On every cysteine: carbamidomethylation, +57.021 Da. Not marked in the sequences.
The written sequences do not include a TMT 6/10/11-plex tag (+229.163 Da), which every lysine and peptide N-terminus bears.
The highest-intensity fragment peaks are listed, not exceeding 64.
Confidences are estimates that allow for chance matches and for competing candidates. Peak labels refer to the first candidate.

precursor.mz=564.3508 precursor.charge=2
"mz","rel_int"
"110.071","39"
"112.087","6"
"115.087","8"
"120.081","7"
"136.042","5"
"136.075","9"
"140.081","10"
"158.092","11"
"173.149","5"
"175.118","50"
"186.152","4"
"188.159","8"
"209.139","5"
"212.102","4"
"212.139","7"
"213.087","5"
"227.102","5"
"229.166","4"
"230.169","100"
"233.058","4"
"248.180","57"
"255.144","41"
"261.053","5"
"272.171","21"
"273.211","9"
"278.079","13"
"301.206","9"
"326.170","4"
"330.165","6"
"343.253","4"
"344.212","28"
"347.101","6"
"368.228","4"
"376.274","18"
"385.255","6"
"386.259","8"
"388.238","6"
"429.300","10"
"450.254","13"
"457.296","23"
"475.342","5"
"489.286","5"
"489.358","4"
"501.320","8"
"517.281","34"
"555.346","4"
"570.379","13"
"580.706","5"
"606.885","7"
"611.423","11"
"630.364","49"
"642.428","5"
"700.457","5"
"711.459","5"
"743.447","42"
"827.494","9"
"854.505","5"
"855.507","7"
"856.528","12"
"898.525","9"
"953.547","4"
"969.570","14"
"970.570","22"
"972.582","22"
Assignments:
112.087	R-NH3 immonium
158.092	y(1)-NH3
175.118	y(1)
230.169	tag ion
255.144	y(2)-NH3
272.171	y(2)
273.211	a(1)
301.206	b(1)
330.165	int. SEL
368.228	y(3)-NH3
385.255	y(3)
388.238	b(2)
489.286	a(3)
517.281	b(3)
555.346	parent-H2O^2
611.423	y(5)
630.364	b(4)
743.447	b(5)
827.494	y(7)
856.528	b(6)
Peptide call: ASELLLPR
P(correct): 99%
PTMs: only the fixed ones; Precursor mass error: -3.8 ppm; Intensity explained: 49%; Bond coverage: 7 of 7; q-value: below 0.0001; From protein: HAUS augmin-like complex subunit 5 (Haus5, Q9D786); Stretches of unproven order: none

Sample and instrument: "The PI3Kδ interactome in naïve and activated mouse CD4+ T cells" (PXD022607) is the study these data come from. Sample organism: Mus musculus. Digest: trypsin. The instrument in this experiment was Q Exactive Plus; ions were fragmented by HCD.